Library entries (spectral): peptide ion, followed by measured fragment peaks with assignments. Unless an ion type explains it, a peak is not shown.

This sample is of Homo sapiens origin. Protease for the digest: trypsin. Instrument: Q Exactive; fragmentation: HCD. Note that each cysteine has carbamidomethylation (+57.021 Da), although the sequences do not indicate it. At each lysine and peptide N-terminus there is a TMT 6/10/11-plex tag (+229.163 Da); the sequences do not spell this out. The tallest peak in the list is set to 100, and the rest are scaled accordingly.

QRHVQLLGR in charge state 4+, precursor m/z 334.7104
mz 651.387 intens 11.5 [b3], mz 634.363 intens 13.4 [b3-NH3], mz 569.340 intens 15.3 [y5-NH3], mz 514.331 intens 39.4 [b2], mz 497.304 intens 5.6 [b2-NH3], mz 458.308 intens 25.1 [y4], mz 439.761 intens 46.2 [b5(2+)], mz 431.248 intens 5.2 [b5-NH3(2+)],
mz 375.732 intens 39.8 [b4(2+)], mz 358.229 intens 36.3 [b1], mz 345.225 intens 65.9 [y3], mz 330.234 intens 15.2 [a1], mz 328.199 intens 11.8 [y3-NH3], mz 326.198 intens 92.7 [b3(2+)], mz 317.685 intens 17.1 [b3-NH3(2+)], mz 257.668 intens 33.0 [b2(2+)],
mz 232.140 intens 80.4 [y2], mz 230.170 intens 86.5 [cleaved tag], mz 215.114 intens 30.0 [y2-NH3], mz 175.119 intens 100.0 [y1], mz 158.092 intens 36.5 [y1-NH3], mz 157.109 intens 5.3 [y1-H2O]
Probability: 99%

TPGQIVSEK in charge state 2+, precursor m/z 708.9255
mz 1086.634 intens 59.9 [y8], mz 989.578 intens 3.6 [y7], mz 825.505 intens 7.0 [b6], mz 804.499 intens 12.3 [y5], mz 726.432 intens 8.8 [b5], mz 699.919 intens 6.8 [precursor-H2O(2+)], mz 691.418 intens 30.6 [y4], mz 613.351 intens 16.8 [b4],
mz 592.349 intens 41.5 [y3], mz 505.318 intens 10.2 [y2], mz 495.291 intens 3.9 [y7(2+)], mz 396.223 intens 12.8 [int(PGQI)], mz 376.275 intens 33.8 [y1], mz 331.218 intens 59.1 [b1], mz 303.223 intens 34.7 [a1], mz 283.139 intens 24.1 [int(PGQ)],
mz 230.170 intens 100.0 [cleaved tag], mz 155.081 intens 2.7 [int(PG)]
Probability: 99%

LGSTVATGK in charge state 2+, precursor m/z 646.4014
mz 949.552 intens 22.6 [y8], mz 931.549 intens 2.6 [y8-H2O], mz 892.531 intens 2.8 [y7], mz 859.509 intens 8.1 [b7], mz 805.498 intens 8.8 [y6], mz 758.459 intens 9.9 [b6], mz 704.450 intens 8.2 [y5], mz 687.425 intens 20.0 [b5],
mz 669.410 intens 2.6 [b5-H2O], mz 659.427 intens 6.8 [a5], mz 637.398 intens 6.1 [precursor-H2O(2+)], mz 605.381 intens 20.8 [y4], mz 588.356 intens 22.0 [b4], mz 560.360 intens 8.1 [a4], mz 534.345 intens 17.7 [y3], mz 516.334 intens 3.0 [y3-H2O],
mz 487.307 intens 11.0 [b3], mz 459.313 intens 7.9 [a3], mz 433.297 intens 17.0 [y2], mz 400.276 intens 12.1 [b2], mz 376.275 intens 23.7 [y1], mz 343.255 intens 14.8 [b1], mz 315.259 intens 19.5 [a1], mz 230.170 intens 100.0 [cleaved tag]
Probability: 99%

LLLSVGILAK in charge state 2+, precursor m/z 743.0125
mz 1142.769 intens 13.2 [y9], mz 1109.748 intens 4.5 [b9], mz 1038.710 intens 7.9 [b8], mz 1029.688 intens 17.5 [y8], mz 925.629 intens 15.3 [b7], mz 916.603 intens 23.7 [y7], mz 897.633 intens 5.1 [a7], mz 829.570 intens 12.6 [y6],
mz 812.544 intens 28.4 [b6], mz 755.523 intens 9.0 [b5], mz 737.510 intens 9.7 [b5-H2O], mz 734.009 intens 2.3 [precursor-H2O(2+)], mz 730.503 intens 32.2 [y5], mz 727.528 intens 4.6 [a5], mz 673.481 intens 5.7 [y4], mz 656.454 intens 34.6 [b4],
mz 638.444 intens 10.3 [b4-H2O], mz 628.458 intens 4.3 [a4], mz 569.423 intens 36.5 [b3], mz 560.397 intens 31.7 [y3], mz 456.338 intens 56.9 [b2], mz 447.313 intens 31.7 [y2], mz 428.343 intens 10.2 [a2], mz 376.276 intens 62.6 [y1],
mz 357.213 intens 2.2 [int(LSVG)], mz 343.254 intens 55.1 [b1], mz 315.259 intens 30.4 [a1], mz 230.170 intens 100.0 [cleaved tag]
Probability: 99%